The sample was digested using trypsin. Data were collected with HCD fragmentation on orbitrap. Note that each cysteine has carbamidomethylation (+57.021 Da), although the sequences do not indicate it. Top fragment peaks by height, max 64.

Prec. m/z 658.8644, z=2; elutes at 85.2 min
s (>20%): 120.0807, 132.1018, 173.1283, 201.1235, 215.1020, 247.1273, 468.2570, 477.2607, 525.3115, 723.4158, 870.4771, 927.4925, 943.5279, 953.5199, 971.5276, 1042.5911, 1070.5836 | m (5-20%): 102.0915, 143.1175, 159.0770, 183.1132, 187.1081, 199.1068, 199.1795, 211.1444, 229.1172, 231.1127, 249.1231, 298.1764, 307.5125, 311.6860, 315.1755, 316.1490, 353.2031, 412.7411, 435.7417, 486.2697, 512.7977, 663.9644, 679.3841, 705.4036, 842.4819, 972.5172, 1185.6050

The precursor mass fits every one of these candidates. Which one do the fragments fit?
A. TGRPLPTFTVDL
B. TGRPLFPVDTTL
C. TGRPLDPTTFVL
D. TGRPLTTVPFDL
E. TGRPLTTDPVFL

The answer is A. Per candidate, the matched b and y ions number 13 for A, 5 for B, 5 for C, 7 for D and 5 for E.

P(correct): 99%
Peak labels: 120.0807 F immonium; 247.1273 y2; 525.3115 b5; 953.5199 b9-H2O; 201.1235 int. TV; 971.5276 b9; 723.4158 b7; 173.1283 int. TV-CO; 477.2607 b9-H2O++; 215.1020 int. VD; 870.4771 b8; 1070.5836 b10; 132.1018 y1; 943.5279 a9; 842.4819 a8; 316.1490 int. TVD; 187.1081 int. VD-CO; 315.1755 b3; 199.1068 int. PT; 705.4036 b7-H2O; 1185.6050 b11; 486.2697 b9++; 231.1127 int. TF-H2O; 183.1132 int. TV-H2O; 353.2031 b7-H2O++; 249.1231 int. TF; 435.7417 b8++; 311.6860 b6++; 229.1172 y2-H2O; 159.0770 b2; 211.1444 int. PL